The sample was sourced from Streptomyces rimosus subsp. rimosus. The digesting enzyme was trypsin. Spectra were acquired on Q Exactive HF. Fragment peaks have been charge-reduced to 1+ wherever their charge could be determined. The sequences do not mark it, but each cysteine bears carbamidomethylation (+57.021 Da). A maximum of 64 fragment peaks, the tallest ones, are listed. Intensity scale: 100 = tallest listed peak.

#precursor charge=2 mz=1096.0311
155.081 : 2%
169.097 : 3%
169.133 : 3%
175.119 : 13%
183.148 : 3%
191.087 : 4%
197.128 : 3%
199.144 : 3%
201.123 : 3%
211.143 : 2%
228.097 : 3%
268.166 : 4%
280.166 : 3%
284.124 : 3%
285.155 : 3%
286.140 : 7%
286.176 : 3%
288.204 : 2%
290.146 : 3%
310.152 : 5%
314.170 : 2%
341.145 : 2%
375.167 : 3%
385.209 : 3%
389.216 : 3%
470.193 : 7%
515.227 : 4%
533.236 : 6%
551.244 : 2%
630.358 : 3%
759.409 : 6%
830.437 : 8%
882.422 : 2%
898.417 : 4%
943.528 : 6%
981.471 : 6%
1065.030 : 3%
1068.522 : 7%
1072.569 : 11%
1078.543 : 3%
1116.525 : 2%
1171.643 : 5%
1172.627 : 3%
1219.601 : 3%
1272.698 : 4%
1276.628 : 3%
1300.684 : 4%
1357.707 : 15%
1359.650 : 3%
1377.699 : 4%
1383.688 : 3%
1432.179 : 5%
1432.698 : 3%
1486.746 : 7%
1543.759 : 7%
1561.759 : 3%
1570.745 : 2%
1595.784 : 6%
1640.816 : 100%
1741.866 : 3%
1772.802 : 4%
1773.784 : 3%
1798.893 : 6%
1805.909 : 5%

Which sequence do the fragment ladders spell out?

Given a precursor m/z of 1096.0311 and a charge of 2+, the neutral mass equals 2190.048 Da.

Reading from the C-terminal end, the y series starts at water plus a proton (19.018):
y1 175.119: +156.101 = R
y2 290.146: +115.027 = D
y3 389.216: +99.070 = V
y5 630.358: +241.142 = possibly L/I + Q (order not shown)
y6 759.409: +129.051 = E
y7 830.437: +71.028 = A
y8 943.528: +113.091 = L/I
y9 1072.569: +129.041 = E
y10 1171.643: +99.074 = V
y11 1300.684: +129.041 = E
y12 1357.707: +57.023 = G
y13 1486.746: +129.039 = E
y14 1543.759: +57.013 = G
y15 1640.816: +97.057 = P
y16 1741.866: +101.050 = T
y17 1798.893: +57.027 = G
Mass difference, last y ion to MH+: 392.16 = a gap (residues unknown)

Combined: <gap 392.16>GTPGEGEVELAE<gap 241.142>VDR. These steps give only the mass of each gap. Each L may be isoleucine.

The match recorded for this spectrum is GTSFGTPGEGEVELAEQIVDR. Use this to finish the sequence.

392.16 = GTSF (calculated 392.170)
241.142 = QI (calculated 241.143)
The peptide's calculated mass is 2190.044 Da.

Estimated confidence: 0.99
What each peak is: 175.119 y1, 290.146 y2, 389.216 y3, 630.358 y5, 759.409 y6, 830.437 y7, 943.528 y8, 1072.569 y9, 1171.643 y10, 1300.684 y11, 1357.707 y12, 1486.746 y13, 1543.759 y14, 1640.816 y15, 1741.866 y16, 1798.893 y17, 551.244 b6, 228.097 b3-H2O, 375.167 b4-H2O, 533.236 b6-H2O, 155.081 internal PG, 284.124 internal PGE, 286.140 internal GEV, 314.170 internal ELA, 341.145 internal PGEG, 470.193 internal PGEGE